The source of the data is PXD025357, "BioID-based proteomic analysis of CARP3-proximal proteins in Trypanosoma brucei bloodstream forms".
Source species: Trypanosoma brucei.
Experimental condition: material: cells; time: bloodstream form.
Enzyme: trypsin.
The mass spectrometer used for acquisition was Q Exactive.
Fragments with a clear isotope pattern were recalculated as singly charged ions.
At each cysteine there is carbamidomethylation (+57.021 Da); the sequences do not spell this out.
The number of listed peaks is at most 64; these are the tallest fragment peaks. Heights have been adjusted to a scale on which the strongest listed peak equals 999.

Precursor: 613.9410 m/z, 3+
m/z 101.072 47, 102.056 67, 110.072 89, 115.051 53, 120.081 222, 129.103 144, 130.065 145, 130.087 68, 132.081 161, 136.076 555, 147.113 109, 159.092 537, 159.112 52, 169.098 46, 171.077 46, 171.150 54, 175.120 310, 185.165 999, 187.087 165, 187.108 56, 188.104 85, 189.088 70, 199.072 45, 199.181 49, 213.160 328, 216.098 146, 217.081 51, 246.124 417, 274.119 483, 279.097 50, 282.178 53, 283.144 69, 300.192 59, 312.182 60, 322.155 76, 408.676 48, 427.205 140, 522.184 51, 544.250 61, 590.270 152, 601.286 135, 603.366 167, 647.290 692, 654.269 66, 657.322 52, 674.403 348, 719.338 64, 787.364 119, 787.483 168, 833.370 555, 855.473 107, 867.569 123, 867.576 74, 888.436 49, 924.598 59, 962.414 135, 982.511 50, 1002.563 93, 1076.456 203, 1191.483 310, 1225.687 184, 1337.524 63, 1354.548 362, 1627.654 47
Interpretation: IVSWYDNEWGYS[Formyl]HR
How sure: 90%
Modifications: formylation on S12
Calculated mass: 1838.8012 Da
Precursor error: -0.0 ppm
Backbone bonds with an ion: 12 of 13
From protein: Glyceraldehyde-3-phosphate dehydrogenase, glycosomal (P22512)
Species: Trypanosoma brucei
Residues the ladder does not order: I1-V2
Fragment matches:
| m/z | ion |
|---|---|
| 102.056 | imm(E) |
| 110.072 | imm(H) |
| 136.076 | imm(Y) |
| 159.092 | imm(W) |
| 159.112 | int. VS-CO |
| 169.098 | int. VS-H2O |
| 175.120 | y(1)+ |
| 185.165 | a(2)+ |
| 187.108 | int. VS |
| 213.160 | b(2)+ |
| 246.124 | int. SW-CO |
| 274.119 | int. SW |
| 279.097 | int. YD |
| 300.192 | b(3)+ |
| 312.182 | y(2)+ |
| 408.676 | y(6)-NH3++ |
| 427.205 | y(3)+ |
| 522.184 | int. YDNE |
| 590.270 | y(4)+ |
| 647.290 | y(5)+ |
| 833.370 | y(6)+ |
| 962.414 | y(7)+ |
| 1076.456 | y(8)+ |
| 1191.483 | y(9)+ |
| 1337.524 | y(10)-NH3+ |
| 1354.548 | y(10)+ |
| 1627.654 | y(12)+ |